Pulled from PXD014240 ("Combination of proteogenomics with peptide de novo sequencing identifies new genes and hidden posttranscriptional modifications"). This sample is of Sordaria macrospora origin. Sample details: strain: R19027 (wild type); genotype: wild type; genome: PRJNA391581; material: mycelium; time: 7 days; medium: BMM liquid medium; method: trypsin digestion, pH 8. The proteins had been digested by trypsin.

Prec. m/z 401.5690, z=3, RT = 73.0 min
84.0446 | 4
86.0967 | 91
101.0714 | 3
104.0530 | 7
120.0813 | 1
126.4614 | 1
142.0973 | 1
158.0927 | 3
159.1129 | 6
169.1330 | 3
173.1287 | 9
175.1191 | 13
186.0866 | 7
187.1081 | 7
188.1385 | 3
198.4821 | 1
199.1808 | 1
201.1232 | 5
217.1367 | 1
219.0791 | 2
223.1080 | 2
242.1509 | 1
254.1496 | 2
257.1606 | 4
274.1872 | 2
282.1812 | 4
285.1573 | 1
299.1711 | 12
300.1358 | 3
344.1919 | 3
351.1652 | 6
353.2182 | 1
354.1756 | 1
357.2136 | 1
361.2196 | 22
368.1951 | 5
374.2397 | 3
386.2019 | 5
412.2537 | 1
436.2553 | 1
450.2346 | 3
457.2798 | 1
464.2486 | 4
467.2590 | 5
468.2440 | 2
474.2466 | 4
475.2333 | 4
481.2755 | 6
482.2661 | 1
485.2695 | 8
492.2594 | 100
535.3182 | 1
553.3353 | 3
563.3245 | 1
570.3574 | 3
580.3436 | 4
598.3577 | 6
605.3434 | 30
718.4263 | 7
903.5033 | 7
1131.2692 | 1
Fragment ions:
mz,ion
492.26,y4+
86.10,L/I immonium
605.34,y5+
361.22,y3+
175.12,y1+
299.17,internal IGQ
173.13,internal SI-CO
485.27,b5+
903.50,y8+
718.43,y6+
187.11,b2+
186.09,internal GQ
104.05,M immonium
159.11,a2+
598.36,b6+
386.20,internal SIGQ
201.12,internal SI
467.26,b5-H2O+
282.18,b3-H2O+
257.16,y2-NH3+
474.25,y4-H2O+
84.04,Q-NH3 immonium
580.34,b6-H2O+
475.23,y4-NH3+
101.07,Q immonium
344.19,y3-NH3+
158.09,y1-NH3+
570.36,a6+
274.19,y2+
219.08,internal MS
468.24,b5-NH3+
457.28,a5+
412.25,internal IGQI
242.15,internal QI
357.21,b4+
Rank 1: VSIGQIIMSVR
Confidence: 0.99
Modified residues: none | Elemental formula: C52H95N15O15S | Precursor mass error: -0.1 ppm | Explained intensity: 87% | Protein: Uncharacterized protein (SMACR_05514, A0A8S8ZXK1) | Protein positions: 129-139 | Protein's organism: Sordaria macrospora | Measured neutral mass: 1201.685 Da